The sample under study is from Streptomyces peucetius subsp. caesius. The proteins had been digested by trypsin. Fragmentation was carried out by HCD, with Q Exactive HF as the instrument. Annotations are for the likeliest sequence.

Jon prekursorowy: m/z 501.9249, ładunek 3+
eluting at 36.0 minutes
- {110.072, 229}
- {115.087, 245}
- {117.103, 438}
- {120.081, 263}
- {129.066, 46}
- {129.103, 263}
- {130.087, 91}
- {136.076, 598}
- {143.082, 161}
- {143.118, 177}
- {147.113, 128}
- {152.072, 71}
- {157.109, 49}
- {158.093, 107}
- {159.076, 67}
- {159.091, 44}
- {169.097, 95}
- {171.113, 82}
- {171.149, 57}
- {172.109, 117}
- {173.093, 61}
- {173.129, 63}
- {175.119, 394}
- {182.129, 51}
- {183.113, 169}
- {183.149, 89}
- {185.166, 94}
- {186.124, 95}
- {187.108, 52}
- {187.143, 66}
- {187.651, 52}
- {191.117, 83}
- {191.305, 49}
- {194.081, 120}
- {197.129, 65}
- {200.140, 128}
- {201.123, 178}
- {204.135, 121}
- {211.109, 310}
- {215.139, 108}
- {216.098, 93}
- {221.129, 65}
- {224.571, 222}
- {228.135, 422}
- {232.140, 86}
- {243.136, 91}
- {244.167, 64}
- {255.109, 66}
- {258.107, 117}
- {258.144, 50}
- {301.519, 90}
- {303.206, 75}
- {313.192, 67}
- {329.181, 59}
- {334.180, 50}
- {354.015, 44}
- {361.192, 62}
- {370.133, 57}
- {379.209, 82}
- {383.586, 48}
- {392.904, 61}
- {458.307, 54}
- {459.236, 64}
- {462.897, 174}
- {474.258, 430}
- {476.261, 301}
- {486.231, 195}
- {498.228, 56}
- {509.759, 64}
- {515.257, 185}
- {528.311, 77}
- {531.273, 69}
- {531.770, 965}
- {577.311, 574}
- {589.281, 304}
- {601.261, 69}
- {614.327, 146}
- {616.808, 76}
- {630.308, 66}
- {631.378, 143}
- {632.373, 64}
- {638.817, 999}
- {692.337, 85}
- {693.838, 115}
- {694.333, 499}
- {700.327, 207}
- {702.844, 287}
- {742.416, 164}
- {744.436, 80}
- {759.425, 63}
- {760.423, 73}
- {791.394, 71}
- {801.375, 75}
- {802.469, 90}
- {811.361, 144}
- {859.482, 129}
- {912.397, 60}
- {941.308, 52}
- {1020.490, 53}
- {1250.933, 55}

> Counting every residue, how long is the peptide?
13 residues.

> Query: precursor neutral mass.
Take the m/z, subtract 1.00728, multiply what remains by 3, and you get 1502.753 Da.

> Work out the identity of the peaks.
y1 +R	175.119
y2 +G	232.140
y3 +F	379.209
y4 +P	476.261
y8++	474.258
y9++ +D	531.770
y10++ +D	589.281
y11++ +V	638.817
y12++ +Q	702.844
b2 +VQ	228.135
y1-H2O	157.109
y1-NH3	158.093
y4-NH3	459.236
y11-NH3++	630.308
y12-H2O++	693.838
y12-NH3++	694.333
b2-NH3	211.109
b8-NH3	912.397
a2	200.140
int(VDDR)	486.231
immonium F	120.081

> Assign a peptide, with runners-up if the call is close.
- VQVDDRTDVPFGR	firm

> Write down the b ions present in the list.
b2.